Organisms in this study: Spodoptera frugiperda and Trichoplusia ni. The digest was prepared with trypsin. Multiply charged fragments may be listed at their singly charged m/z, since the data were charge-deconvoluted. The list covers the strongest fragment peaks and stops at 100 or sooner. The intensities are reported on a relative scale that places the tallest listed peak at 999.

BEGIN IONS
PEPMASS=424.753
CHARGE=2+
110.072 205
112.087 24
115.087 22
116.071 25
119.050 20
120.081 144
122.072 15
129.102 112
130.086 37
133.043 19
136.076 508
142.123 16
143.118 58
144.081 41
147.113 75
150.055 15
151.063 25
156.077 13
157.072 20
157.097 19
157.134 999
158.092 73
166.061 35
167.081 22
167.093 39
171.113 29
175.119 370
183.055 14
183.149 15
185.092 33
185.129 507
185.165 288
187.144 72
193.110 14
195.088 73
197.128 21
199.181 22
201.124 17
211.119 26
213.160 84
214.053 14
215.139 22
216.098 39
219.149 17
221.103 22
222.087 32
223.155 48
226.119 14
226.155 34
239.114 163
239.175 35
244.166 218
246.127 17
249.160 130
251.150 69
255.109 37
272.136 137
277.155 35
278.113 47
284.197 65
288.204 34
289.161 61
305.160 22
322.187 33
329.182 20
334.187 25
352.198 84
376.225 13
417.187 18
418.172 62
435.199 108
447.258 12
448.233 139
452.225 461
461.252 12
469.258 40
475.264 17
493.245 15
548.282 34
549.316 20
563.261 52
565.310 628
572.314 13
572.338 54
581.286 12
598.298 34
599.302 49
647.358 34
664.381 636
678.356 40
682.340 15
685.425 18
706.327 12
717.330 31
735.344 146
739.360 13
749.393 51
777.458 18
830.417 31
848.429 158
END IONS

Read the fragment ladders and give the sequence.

The precursor is at m/z 424.753, its charge is 2+, and its neutral mass is 847.491 Da.

The y series is read from the C-terminus and starts from water plus a proton (19.018):
y1 175.119: +156.101 = R
y2 289.161: +114.042 = N
y3 452.225: +163.064 = Y
y4 565.310: +113.085 = L/I
y5 664.381: +99.071 = V
y6 777.458: +113.077 = L/I
Mass difference, last y ion to MH+: 71.04 = A

b-ion series, N-terminus onward, starting at 1.007 (a proton):
b2 185.129: +184.122 = perhaps A + L/I (order unknown)
b3 284.197: +99.068 = V

For the matched peptide, ALVIYNR, the calculated mass is 847.492 Da. The mass differences alone cannot distinguish L from I.

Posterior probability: 99%
What each peak is: 175.119 = y1, 289.161 = y2, 452.225 = y3, 565.310 = y4, 664.381 = y5, 777.458 = y6, 185.129 = b2, 284.197 = b3, 158.092 = y1-NH3, 272.136 = y2-NH3, 435.199 = y3-NH3, 548.282 = y4-NH3, 647.358 = y5-NH3, 157.134 = a2, 185.165 = int(LV-CO), 213.160 = int(LV), 249.160 = int(IY-CO), 277.155 = int(IY), 278.113 = int(YN), 376.225 = int(VIY), 112.087 = imm. R-NH3, 136.076 = imm. Y